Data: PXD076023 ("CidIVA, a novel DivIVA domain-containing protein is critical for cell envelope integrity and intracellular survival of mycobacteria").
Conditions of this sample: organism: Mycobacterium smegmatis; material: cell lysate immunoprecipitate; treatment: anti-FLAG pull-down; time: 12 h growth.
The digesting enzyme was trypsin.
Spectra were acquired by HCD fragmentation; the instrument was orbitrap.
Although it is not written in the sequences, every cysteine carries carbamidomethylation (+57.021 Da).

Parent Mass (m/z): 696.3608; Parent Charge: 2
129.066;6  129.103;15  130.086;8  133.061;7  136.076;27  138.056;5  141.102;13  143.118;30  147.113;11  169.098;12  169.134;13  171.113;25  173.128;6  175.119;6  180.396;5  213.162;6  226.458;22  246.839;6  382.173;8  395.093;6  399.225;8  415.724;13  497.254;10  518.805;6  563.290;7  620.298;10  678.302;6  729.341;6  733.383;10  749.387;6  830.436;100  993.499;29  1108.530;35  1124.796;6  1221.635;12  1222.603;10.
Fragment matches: 175.119 y1 | 620.298 y6 | 733.383 y7 | 830.436 y8 | 415.724 y8++ | 993.499 y9 | 497.254 y9++ | 1108.530 y10 | 171.113 b2 | 399.225 b4 | 143.118 a2 | 213.162 internal VL | 136.076 imm(Y)
Proposed peptide: AVLDYPLGETSAR
Estimated confidence: very high, 99%
Could also be: none found
Modifications: none; Elemental formula: C61H98N16O21; Mass error: -1.6 ppm; Matched intensity: 61%; Backbone bonds with an ion: 7 of 12; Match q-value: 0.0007; Precursor neutral mass: 1390.707 Da; Order not fixed by the main ion series: A1-V2, G8-A12